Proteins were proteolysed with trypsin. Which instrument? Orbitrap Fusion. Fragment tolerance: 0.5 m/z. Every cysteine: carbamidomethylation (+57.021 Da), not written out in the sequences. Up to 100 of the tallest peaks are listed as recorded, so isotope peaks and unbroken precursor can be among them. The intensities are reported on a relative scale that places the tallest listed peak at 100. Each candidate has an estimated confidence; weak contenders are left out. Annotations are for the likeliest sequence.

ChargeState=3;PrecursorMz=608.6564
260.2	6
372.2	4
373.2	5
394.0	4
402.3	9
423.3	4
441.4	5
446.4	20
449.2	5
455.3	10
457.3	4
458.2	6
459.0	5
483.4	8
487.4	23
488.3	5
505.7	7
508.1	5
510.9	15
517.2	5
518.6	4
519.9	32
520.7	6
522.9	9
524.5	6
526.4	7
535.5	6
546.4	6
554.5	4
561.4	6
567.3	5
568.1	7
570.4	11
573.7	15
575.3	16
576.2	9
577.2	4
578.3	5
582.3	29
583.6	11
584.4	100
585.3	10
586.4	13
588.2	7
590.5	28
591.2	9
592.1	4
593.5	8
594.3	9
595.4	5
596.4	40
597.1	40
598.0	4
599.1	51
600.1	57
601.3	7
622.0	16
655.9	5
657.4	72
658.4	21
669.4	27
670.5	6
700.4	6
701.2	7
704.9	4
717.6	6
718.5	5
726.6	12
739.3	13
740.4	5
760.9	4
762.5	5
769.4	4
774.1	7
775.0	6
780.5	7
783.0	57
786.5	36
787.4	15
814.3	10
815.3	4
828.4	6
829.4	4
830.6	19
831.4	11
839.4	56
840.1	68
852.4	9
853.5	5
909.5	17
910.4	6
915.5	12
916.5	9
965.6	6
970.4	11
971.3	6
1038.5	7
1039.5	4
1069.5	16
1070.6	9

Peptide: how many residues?
The peptide is 16 residues long.

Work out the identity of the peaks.
b10++ 584.4, y6+ 657.4, b14++ 783.0, b15++ 839.4, y7+ 786.5, b9++ 519.9, b5+ 582.3, b12++ or y12-H2O++ 669.4, y4+ 487.4, y6+ isotope 658.4, b8-H2O++ 446.4, b15-H2O++ 830.6, b8+ 909.5, b10-H2O++ 575.3, y11++ 622.0, b9-H2O++ 510.9, y7+ isotope 787.4, y10++ 573.7, y8+ 915.5, b13++ 726.6, b8++ 455.3, y8+ isotope 916.5, y9++ 522.9, b9+ 1038.5, b7+ 780.5, y8++ 458.2, y2+ 260.2, b8+ isotope 910.4, y3+ 373.2, y4+ isotope 488.3, y7-NH3+ 769.4, b9+ isotope 1039.5, b3+ 372.2

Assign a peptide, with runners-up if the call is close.
AYHPIPTEEEGINLIK - confident

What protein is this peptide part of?
NADP-dependent oxidoreductase domain-containing protein (KP509_12G090200, A0A8T2TQP6), residues 11 to 26.

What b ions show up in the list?
b3, b5, b7, b8, b9, b10, b13, b14 and b15.

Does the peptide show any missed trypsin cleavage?
It has none.

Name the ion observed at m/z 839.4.
The peak at m/z 839.4 comes from b15++, that is, the first 15 residues (AYHPIPTEEEGINLI), charge 2+.